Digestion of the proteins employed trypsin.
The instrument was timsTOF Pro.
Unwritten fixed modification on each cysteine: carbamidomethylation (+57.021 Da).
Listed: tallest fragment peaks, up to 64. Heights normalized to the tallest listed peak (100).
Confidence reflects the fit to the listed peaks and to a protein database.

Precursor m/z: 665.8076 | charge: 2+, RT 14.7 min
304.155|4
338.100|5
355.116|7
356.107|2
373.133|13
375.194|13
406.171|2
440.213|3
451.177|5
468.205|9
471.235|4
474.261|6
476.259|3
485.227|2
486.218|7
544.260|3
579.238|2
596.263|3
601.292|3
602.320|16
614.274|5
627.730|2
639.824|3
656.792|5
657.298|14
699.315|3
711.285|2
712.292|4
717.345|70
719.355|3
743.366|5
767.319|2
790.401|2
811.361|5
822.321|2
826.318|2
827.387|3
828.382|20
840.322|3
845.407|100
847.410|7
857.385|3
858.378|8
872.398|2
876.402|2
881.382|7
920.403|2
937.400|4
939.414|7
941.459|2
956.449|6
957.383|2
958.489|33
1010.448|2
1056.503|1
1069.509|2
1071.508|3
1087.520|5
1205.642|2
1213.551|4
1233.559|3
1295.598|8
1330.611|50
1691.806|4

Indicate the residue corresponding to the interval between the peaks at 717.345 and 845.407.
The peaks are 128.062 apart, matching glutamine (Q) with residue mass 128.059.

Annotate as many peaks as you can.
304.155	y(2)
355.116	b(3)-H2O
356.107	b(3)-NH3
373.133	b(3)
375.194	y(3)
468.205	b(4)-H2O
471.235	y(8)-NH3^2
474.261	y(4)
486.218	b(4)
544.260	y(9)^2
596.263	b(5)-H2O
601.292	y(10)^2
602.320	y(5)
614.274	b(5)
657.298	p-NH3^2
711.285	b(6)-H2O
717.345	y(6)
827.387	y(7)-H2O
828.382	y(7)-NH3
840.322	b(7)-NH3
845.407	y(7)
939.414	b(8)-NH3
941.459	y(8)-NH3
958.489	y(8)
1010.448	b(9)-NH3
1069.509	y(9)-H2O
1087.520	y(9)
1330.611	p

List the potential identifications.
ENELQDQVAER (confidence 99%)

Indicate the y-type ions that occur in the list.
y2, y3, y4, y5, y6, y7, y8, y9 and y10.

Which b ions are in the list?
b3, b4 and b5.

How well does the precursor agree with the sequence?
The mass error is -11.6 ppm, as the calculated m/z is 665.8153.

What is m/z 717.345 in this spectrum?
Ion y(6) is the peak at m/z 717.345: the last 6 residues (DQVAER), charge 1+.